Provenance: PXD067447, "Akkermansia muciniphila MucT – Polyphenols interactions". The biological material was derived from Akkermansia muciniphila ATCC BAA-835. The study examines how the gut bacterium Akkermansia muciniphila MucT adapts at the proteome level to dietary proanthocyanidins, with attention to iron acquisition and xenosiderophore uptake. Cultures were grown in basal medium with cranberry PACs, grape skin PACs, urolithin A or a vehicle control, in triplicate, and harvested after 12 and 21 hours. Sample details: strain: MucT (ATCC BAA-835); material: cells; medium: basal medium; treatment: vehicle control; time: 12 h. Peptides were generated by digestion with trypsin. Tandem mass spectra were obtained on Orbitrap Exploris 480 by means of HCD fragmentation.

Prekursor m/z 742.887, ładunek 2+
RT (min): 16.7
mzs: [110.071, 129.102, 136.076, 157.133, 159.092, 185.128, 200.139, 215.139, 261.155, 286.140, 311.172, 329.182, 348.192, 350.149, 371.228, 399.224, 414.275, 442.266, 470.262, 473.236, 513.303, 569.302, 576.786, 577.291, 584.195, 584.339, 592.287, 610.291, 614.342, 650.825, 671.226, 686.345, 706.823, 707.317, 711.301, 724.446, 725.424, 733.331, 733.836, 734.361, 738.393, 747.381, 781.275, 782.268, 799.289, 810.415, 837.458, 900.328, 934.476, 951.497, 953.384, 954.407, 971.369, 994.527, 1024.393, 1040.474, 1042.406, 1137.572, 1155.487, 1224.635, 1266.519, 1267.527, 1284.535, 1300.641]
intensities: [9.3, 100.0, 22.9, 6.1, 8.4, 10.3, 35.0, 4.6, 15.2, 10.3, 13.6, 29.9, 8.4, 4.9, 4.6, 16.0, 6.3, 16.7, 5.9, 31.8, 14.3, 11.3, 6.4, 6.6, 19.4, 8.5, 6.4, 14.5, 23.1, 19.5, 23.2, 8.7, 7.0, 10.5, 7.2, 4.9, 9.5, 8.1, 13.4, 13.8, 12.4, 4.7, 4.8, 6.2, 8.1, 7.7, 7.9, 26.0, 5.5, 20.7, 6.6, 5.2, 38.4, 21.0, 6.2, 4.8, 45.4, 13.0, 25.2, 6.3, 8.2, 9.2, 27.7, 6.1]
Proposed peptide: LAYWNVKHPDNK
Conf.: 99%
Molecular formula: C69H101N19O18
Theoretical neutral mass: 1483.7572 Da
Share of listed intensity explained: 38%
Bonds covered: 9 of 11
Source protein: Enterotoxin (Amuc_0216, B2UMB0)
Protein positions: 523-534
Species: Akkermansia muciniphila
Precursor neutral mass: 1483.759 Da
Peak identities:
| m/z | ion |
|---|---|
| 110.071 | immonium H |
| 129.102 | y1-H2O |
| 136.076 | immonium Y |
| 157.133 | a2 |
| 159.092 | immonium W |
| 185.128 | b2 |
| 261.155 | y2 |
| 348.192 | b3 |
| 473.236 | y4 |
| 592.287 | y5-H2O |
| 610.291 | y5 |
| 650.825 | y10++ |
| 686.345 | y11++ |
| 738.393 | y6 |
| 747.381 | b6 |
| 837.458 | y7 |
| 934.476 | y8-NH3 |
| 951.497 | y8 |
| 994.527 | b8-H2O |
| 1137.572 | y9 |
| 1300.641 | y10 |